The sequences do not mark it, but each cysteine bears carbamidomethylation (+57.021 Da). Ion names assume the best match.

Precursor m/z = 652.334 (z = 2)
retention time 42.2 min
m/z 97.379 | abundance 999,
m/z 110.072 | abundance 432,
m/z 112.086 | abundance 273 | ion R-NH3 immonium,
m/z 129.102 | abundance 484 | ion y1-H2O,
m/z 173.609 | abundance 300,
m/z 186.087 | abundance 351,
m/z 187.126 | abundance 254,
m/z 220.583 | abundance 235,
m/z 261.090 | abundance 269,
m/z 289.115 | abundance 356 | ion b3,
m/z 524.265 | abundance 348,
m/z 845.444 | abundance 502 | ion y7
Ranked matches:
  SSNAVANLRDEK 60%
Observed mass: 1302.653 Da

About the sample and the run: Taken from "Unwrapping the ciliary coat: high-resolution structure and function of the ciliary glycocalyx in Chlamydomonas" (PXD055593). Taxonomy: Chlamydomonas reinhardtii. Experimental condition: strain: M32; genotype: wild type; material: isolated cilia. The peptides come from proteins digested with trypsin. Instrument: Q Exactive HF, HCD.